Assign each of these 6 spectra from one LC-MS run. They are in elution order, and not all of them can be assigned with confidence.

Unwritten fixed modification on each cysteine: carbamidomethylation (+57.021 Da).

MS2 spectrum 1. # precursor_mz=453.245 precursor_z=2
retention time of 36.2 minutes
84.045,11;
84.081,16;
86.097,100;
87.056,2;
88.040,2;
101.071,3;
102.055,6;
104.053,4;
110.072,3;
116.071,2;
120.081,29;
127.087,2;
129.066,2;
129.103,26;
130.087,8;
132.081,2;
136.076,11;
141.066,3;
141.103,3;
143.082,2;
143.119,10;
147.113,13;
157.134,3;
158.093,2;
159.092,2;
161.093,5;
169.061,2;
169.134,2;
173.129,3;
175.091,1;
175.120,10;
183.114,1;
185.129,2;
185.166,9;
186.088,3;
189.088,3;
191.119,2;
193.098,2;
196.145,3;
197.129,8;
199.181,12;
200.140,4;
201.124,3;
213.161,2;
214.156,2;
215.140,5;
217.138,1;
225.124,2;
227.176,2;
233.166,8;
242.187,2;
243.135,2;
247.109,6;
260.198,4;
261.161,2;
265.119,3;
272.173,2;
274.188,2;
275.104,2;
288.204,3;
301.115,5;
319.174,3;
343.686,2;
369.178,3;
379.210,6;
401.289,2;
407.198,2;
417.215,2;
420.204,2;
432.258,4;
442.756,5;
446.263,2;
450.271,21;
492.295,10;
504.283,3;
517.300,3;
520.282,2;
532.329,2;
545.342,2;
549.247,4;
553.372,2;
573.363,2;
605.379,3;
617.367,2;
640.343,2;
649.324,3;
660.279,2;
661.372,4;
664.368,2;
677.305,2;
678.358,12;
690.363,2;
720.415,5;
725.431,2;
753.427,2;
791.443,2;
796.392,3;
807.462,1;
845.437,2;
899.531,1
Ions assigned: 175.120 y1 +R, 379.210 y3 +GF, 492.295 y4 +L, 605.379 y5 +I, 186.088 b2 +AN, 301.115 b3 +D, 169.061 b2-NH3, 158.093 a2, 86.097 immonium L/I, 87.056 immonium N, 88.040 immonium D, 120.081 immonium F
Peptide call: ANDILGFR (possible, 55%)

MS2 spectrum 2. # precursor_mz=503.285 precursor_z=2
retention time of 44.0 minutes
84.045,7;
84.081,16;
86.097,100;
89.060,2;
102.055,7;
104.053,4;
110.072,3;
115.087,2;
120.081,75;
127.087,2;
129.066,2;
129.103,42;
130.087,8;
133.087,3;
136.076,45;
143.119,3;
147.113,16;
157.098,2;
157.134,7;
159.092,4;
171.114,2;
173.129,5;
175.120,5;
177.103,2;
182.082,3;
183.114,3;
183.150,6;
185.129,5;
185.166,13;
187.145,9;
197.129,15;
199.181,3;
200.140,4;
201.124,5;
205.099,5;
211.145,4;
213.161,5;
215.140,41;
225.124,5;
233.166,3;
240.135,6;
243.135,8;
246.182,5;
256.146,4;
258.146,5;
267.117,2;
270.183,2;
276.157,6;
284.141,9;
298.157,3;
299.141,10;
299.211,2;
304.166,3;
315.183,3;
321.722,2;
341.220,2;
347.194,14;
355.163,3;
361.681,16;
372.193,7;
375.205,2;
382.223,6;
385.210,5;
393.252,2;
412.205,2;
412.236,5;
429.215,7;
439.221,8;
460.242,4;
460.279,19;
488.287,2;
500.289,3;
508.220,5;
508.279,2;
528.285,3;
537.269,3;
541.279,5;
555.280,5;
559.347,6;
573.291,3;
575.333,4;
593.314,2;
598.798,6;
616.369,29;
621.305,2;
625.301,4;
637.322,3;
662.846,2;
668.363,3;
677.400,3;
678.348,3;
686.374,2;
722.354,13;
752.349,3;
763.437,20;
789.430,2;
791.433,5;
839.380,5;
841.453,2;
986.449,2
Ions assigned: 147.113 y1 +K, 276.157 y2 +E, 347.194 y3 +A, 460.279 y4 +I, 559.347 y5 +V, 616.369 y6 +G, 763.437 y7 +F, 382.223 y7^2, 243.135 b2 +EL, 129.103 y1-H2O, 130.087 y1-NH3, 258.146 y2-H2O, 225.124 b2-H2O, 372.193 b3-H2O, 429.215 b4-H2O, 528.285 b5-H2O, 841.453 b8-H2O, 102.055 a1, 215.140 a2, 157.098 int(GV), 177.103 int(FG-CO), 185.166 int(VI-CO), 205.099 int(FG), 213.161 int(VI), 270.183 int(GVI), 304.166 int(FGV), 341.220 int(GVIA), 84.045 immonium E-H2O, 84.081 immonium K-NH3, 86.097 immonium L/I, 120.081 immonium F
Peptide call: ELFGVIAEK (confident, 99%)
Mods: none
Molecular formula: C47H76N10O14
Share of listed intensity explained: 59%
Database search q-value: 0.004
Order not fixed by the main ion series: E1-L2
Probably co-isolated: IAKPLFSDEDFVK [z=3] - 185.129 b2, 246.182 y2, 393.252 y3, 508.279 y4, 637.322 y5, 752.349 y6, 839.380 y7, 986.449 y8

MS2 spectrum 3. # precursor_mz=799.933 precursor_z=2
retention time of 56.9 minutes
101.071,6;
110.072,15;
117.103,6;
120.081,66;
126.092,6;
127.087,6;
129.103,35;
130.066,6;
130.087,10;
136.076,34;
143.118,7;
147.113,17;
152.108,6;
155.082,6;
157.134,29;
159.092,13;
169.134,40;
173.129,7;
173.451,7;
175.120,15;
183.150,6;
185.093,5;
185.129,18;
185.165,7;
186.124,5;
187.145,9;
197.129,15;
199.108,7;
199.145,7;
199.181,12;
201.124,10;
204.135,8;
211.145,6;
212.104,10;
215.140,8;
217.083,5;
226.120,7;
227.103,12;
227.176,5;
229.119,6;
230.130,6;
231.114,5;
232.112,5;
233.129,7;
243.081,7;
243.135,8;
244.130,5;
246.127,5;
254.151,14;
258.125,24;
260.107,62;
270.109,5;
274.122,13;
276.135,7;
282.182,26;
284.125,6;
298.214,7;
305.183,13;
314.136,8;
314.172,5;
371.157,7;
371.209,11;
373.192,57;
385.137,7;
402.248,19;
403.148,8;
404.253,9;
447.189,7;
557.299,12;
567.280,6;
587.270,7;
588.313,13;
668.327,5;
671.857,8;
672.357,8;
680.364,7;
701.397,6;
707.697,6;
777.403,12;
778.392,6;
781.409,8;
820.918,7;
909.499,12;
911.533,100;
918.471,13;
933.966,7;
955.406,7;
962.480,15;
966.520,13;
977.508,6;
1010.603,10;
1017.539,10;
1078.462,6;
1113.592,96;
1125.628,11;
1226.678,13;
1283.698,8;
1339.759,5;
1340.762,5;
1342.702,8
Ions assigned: 175.120 y1 +R, 1113.592 y10, 557.299 y10^2, 1226.678 y11 +I, 274.122 b2 +LC, 373.192 b3 +V, 246.127 a2
Peptide call: LCVIPTNEELAIAR (possible, 50%)

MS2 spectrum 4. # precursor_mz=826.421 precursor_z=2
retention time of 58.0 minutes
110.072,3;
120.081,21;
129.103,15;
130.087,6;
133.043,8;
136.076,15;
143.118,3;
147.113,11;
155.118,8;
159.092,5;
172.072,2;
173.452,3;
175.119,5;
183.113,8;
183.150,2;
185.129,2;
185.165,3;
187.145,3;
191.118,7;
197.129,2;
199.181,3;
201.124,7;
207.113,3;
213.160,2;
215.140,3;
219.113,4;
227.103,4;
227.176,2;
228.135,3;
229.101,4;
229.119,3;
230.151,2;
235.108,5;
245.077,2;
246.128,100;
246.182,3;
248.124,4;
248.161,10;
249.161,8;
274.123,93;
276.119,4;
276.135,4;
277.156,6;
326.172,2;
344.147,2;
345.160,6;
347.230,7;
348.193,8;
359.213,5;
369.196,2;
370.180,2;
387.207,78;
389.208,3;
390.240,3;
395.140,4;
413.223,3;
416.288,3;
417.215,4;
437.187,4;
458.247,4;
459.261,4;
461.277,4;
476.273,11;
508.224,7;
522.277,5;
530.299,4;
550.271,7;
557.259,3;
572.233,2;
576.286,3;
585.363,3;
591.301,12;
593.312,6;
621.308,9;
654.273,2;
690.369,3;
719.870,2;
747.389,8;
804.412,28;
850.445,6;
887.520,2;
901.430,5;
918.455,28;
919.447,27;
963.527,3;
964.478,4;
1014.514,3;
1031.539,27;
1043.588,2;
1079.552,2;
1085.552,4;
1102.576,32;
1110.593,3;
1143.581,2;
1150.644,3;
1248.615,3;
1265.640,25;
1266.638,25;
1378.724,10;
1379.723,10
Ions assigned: nothing assigned
Peptide call: no peptide assigned

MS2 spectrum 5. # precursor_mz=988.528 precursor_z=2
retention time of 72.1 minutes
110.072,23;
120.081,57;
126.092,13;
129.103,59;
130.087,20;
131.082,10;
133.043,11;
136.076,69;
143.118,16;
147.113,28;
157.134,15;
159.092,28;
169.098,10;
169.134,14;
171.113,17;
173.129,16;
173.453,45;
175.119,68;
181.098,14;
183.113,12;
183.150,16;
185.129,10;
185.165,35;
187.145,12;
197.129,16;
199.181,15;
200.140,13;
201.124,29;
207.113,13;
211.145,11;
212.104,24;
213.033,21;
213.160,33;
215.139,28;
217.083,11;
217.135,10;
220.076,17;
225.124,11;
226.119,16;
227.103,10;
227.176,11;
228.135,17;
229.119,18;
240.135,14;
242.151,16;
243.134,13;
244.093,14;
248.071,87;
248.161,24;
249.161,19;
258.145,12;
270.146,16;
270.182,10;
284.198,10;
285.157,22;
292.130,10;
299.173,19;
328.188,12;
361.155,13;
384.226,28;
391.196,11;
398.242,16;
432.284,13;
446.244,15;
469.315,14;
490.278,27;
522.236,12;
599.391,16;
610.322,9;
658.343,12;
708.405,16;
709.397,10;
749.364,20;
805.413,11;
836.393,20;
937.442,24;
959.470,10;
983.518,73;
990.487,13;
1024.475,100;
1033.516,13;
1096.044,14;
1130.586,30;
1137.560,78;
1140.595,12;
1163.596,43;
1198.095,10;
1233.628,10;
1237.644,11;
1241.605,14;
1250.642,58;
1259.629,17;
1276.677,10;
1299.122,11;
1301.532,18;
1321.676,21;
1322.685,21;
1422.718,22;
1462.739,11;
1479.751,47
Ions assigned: nothing assigned
Peptide call: not identified

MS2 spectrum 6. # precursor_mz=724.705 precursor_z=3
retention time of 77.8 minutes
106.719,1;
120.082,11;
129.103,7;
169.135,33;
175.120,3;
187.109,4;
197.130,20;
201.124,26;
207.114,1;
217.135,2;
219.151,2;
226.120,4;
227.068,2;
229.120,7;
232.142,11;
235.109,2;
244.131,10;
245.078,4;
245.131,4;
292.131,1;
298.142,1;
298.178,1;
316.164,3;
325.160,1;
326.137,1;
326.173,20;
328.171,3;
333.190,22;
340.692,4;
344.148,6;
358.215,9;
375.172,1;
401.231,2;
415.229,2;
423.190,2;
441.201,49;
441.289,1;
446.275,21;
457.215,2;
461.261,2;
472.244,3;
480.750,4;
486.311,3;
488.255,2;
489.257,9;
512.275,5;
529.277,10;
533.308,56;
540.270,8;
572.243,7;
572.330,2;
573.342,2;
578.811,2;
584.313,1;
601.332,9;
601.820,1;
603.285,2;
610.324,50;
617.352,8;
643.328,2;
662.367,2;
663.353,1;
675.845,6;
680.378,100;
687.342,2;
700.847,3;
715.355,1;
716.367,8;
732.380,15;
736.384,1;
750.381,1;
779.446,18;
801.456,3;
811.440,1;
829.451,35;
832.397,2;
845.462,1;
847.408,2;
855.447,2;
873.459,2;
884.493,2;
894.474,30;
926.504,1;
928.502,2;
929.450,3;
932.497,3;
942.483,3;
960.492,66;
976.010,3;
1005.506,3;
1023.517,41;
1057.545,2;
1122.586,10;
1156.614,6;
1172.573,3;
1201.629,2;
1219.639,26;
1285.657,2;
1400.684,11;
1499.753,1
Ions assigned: nothing assigned
Peptide call: none found

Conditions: The sample: organism: mouse cecal microbiota; treatment: 100% U-13C glucose labelling; medium: deoxygenated M9 medium with 0.3 g/L sodium thioglycolate; setting: anaerobic incubation. The digesting enzyme was trypsin. The spectra come from Orbitrap Fusion Lumos, and fragmentation was by HCD.